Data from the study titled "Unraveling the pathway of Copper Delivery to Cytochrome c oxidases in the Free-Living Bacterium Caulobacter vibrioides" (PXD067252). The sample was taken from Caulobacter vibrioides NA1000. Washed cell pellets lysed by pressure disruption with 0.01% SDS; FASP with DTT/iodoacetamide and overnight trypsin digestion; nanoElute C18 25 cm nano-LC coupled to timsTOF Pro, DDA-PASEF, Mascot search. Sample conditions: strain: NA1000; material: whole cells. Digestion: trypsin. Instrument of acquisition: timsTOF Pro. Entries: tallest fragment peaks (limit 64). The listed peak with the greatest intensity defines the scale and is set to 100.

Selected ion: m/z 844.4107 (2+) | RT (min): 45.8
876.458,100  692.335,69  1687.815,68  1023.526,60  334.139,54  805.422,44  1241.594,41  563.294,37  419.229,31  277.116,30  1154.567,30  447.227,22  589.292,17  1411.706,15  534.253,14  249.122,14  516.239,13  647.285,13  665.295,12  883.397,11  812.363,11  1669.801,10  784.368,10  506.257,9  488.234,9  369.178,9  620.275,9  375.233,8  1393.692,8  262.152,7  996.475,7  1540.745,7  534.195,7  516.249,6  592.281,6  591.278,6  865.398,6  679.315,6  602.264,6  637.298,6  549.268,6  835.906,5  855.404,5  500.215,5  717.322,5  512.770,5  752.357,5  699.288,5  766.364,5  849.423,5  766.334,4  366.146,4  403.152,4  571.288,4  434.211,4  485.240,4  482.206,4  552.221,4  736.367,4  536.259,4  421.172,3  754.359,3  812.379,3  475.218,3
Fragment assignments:
y(8) 876.458
y(6) 692.335
prec 1687.815
y(9) 1023.526
b(3) 334.139
y(7) 805.422
y(11) 1241.594
y(5) 563.294
a(4) 419.229
b(2) 277.116
y(10) 1154.567
b(4) 447.227
y(13) 1411.706
b(5) 534.253
a(2) 249.122
b(6)-H2O 647.285
b(6) 665.295
b(8) 883.397
b(7) 812.363
a(7) 784.368
a(5) 506.257
y(3) 375.233
y(13)-H2O 1393.692
y(2) 262.152
b(9) 996.475
y(14) 1540.745
b(5)-H2O 516.249
b(8)-H2O 865.398
a(6) 637.298
prec-NH3 2+ 835.906
a(8) 855.404
internal-SMF 366.146
Candidates:
  FEGLSMFAIEGMLSR (0.99)
PTMs: none | Precursor error: -2.4 ppm | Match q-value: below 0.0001 | From protein: Glycosyltransferase (CCNA_00466, A0A0H3C5G9) | Precursor neutral mass: 1686.807 Da